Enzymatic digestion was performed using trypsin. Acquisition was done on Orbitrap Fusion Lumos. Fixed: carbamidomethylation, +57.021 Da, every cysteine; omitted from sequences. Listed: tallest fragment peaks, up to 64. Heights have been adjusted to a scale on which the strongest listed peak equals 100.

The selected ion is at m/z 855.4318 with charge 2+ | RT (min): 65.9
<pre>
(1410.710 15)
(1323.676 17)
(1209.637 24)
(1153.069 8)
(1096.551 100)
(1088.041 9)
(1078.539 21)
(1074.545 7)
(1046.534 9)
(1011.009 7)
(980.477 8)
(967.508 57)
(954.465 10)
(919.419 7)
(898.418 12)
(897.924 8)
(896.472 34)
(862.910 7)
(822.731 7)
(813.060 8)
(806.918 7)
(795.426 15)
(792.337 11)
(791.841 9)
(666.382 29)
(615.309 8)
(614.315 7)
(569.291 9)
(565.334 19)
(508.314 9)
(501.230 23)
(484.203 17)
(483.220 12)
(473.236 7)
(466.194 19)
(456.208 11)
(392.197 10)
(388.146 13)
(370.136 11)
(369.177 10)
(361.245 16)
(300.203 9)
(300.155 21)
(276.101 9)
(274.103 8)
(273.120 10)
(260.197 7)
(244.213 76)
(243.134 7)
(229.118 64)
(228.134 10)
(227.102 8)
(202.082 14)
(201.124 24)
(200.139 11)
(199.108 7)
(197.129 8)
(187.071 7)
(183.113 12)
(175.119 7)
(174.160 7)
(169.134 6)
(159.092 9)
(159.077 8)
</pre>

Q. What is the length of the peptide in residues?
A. A total of 16 residues.

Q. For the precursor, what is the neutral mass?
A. The m/z less the proton mass (1.00728), all multiplied by 2, is 1708.849 Da.

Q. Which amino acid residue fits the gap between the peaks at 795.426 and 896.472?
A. The match is threonine (T): gap 101.046, residue mass 101.048.

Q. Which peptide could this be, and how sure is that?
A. IDASNIEATETGFTLK
Confidence: 0.99

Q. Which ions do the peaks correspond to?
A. 159.08 internal AS, 187.07 internal DA, 200.14 internal NI-CO, 201.12 a2, 202.08 internal SN, 228.13 internal NI, 229.12 b2, 243.13 internal IE, 260.20 y2, 273.12 internal ASN, 274.10 internal DAS, 300.16 b3, 361.25 y3, 369.18 b4-H2O, 388.15 internal DASN, 473.24 a5, 483.22 b5-H2O, 484.20 b5-NH3, 501.23 b5, 508.31 y4, 565.33 y5, 614.32 b6, 666.38 y6, 795.43 y7, 896.47 y8, 898.42 b9-NH3, 967.51 y9, 1078.54 y10-H2O, 1096.55 y10, 1209.64 y11, 1323.68 y12, 1410.71 y13

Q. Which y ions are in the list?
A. y2, y3, y4, y5, y6, y7, y8, y9, y10, y11, y12 and y13.